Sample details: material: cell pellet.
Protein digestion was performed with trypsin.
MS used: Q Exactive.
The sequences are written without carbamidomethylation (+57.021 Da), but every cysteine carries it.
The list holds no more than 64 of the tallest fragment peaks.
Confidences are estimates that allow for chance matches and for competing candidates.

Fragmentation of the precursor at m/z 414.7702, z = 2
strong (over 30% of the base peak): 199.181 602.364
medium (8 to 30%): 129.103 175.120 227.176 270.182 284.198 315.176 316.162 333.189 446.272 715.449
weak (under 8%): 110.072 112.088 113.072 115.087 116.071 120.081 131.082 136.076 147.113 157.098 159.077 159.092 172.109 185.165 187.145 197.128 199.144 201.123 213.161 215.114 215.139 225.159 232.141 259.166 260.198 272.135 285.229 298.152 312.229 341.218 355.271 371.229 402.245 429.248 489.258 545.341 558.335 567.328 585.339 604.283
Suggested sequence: LLGVITGR [secure, 99%]
Modified residues: none
Molecular formula: C37H69N11O10
Monoisotopic mass: 827.5229 Da
Explained intensity: 85%
Backbone bonds with an ion: 7 of 7
Source protein: Inosine-5'-monophosphate dehydrogenase (HMPREF9195_00838, A0AA87TFB7)
Protein positions: 143-150
Annotation: 175.120 y1, 232.141 y2, 333.189 y3, 446.272 y4, 545.341 y5, 602.364 y6, 715.449 y7, 227.176 b2, 284.198 b3, 215.114 y2-NH3, 315.176 y3-H2O, 316.162 y3-NH3, 429.248 y4-NH3, 585.339 y6-NH3, 199.181 a2, 129.103 internal GV-CO, 131.082 internal TG-CO, 157.098 internal GV, 159.077 internal TG, 185.165 internal VI-CO, 187.145 internal IT-CO, 197.128 internal IT-H2O, 213.161 internal VI, 215.139 internal IT, 270.182 internal LGV, 371.229 internal GVIT, 112.088 R-NH3 immonium